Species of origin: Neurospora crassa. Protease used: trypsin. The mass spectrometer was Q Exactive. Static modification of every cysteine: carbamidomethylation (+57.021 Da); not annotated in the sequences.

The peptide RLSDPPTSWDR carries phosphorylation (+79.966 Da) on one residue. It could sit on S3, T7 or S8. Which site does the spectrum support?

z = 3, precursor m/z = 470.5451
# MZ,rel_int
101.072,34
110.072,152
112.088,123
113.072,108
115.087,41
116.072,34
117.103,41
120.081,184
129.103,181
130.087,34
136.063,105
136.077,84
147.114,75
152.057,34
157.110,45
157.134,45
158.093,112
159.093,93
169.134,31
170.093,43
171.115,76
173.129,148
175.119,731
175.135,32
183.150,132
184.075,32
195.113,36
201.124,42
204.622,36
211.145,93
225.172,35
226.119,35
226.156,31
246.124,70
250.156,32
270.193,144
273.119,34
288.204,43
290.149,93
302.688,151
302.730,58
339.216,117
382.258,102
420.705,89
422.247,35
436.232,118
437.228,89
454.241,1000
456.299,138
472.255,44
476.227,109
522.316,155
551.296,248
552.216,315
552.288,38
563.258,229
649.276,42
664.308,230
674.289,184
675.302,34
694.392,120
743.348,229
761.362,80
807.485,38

The ion evidence from b4 at 552.216, y5 at 664.308 and y6 at 761.362 matches a modified S3 and not a modification on T7. Ion(s) b4 at 552.216, y4 at 563.258 and y5 at 664.308: match for S3, no match for S8. The modification sits at S3, so the peptide is RLS[Phospho]DPPTSWDR.

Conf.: almost certain
Assignments: 112.088 (imm R-NH3) | 157.110 (y1-H2O) | 158.093 (y1-NH3) | 159.093 (imm W) | 175.119 (y1) | 195.113 (int PP) | 270.193 (b2) | 273.119 (y2-NH3) | 290.149 (y2) | 339.216 (b3-H3PO4) | 420.705 (y7-H2O++) | 454.241 (b4-H3PO4) | 476.227 (y3) | 551.296 (b5-H3PO4) | 552.216 (b4) | 563.258 (y4) | 649.276 (b5) | 664.308 (y5) | 743.348 (y6-H2O) | 761.362 (y6)